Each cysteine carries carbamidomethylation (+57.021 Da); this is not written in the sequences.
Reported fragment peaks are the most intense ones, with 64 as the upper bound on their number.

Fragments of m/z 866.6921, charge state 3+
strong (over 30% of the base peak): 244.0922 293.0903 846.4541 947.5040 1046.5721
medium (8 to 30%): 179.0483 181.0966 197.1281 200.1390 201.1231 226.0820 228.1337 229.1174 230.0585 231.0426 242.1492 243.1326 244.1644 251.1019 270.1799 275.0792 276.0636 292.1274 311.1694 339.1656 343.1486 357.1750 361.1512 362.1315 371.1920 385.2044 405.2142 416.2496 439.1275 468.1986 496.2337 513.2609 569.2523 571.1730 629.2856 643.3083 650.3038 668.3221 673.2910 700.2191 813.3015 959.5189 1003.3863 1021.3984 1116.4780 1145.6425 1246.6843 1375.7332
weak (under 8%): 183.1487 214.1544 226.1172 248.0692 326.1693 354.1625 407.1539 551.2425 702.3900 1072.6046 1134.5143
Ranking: {"GIVDQCCTSICSLYQLEN(deam)YCN": "secure"}
PTMs: deamidation on N18
Elemental formula: C106H164N28O40S4
Calculated mass: 2597.0542 Da
Error: +0.1 ppm
Matched intensity: 30%
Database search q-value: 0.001
Fragment assignments: 270.1799 b3, 275.0792 y2-H2O, 276.0636 y2-NH3, 293.0903 y2, 361.1512 int. SIC, 371.1920 int. QLE, 385.2044 b4, 439.1275 y3-NH3, 496.2337 b5-NH3, 513.2609 b5, 571.1730 y4, 673.2910 b6, 700.2191 y5, 813.3015 y6, 1003.3863 b9-H2O, 1021.3984 b9, 1116.4780 b10-H2O

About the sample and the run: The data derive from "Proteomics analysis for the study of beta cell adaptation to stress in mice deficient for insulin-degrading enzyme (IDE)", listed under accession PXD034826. The biological material was derived from Mus musculus. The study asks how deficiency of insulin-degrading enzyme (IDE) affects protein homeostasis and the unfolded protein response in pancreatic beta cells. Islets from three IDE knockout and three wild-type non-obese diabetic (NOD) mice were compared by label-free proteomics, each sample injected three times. Conditions of this sample: strain: NOD; material: pancreatic islets. Digestion was done with trypsin. The experiment used timsTOF as its mass spectrometer. Where isotope peaks gave a fragment's charge, it was converted to its singly charged m/z.